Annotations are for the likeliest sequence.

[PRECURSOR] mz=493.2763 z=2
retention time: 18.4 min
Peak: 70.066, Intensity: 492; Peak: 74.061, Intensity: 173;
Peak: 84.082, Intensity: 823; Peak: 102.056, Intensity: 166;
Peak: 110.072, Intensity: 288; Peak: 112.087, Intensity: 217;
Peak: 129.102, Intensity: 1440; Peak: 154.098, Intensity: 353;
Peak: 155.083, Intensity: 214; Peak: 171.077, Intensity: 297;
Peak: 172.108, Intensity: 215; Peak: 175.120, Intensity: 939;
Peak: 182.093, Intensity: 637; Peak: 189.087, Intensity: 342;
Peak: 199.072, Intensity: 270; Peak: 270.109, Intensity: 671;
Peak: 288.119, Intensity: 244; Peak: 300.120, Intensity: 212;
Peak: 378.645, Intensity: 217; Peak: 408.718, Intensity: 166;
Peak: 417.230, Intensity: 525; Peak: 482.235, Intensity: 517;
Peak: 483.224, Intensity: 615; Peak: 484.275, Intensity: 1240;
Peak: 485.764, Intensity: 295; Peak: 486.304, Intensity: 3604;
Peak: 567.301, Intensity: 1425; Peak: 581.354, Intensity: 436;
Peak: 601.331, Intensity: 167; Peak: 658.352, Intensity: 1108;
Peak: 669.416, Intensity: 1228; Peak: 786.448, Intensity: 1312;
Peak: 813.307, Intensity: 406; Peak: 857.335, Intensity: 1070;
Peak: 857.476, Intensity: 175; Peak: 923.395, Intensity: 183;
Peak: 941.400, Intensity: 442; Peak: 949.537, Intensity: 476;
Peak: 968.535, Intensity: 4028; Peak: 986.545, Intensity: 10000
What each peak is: [(70.066, "imm(P)"), (74.061, "imm(T)"), (84.082, "imm(K-NH3)"), (112.087, "imm(R-NH3)"), (172.108, "a2"), (175.120, "y1"), (182.093, "b2-H2O"), (270.109, "internal-GDP"), (482.235, "b5-H2O"), (483.224, "b5-NH3"), (484.275, "precursor-H2O++"), (486.304, "y4"), (601.331, "y5"), (658.352, "y6"), (786.448, "y7")]
Proposed peptide: QAKGDPITR [99%]
Precursor error: +2.8 ppm
Explained intensity: 34%
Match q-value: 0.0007
Species: Homo sapiens
Observed mass: 984.538 Da
Residues the ladder does not order: Q1-A2, P6-T8

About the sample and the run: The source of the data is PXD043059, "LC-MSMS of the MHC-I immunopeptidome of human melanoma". The sample comes from Homo sapiens. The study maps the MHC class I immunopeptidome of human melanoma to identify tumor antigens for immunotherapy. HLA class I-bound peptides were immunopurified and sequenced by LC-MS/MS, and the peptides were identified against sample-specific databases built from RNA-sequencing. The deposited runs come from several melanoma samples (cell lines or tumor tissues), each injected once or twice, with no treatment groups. Sample conditions: extract: MHC class I immunoprecipitated peptides. Protease digestion: not performed. Recorded on orbitrap.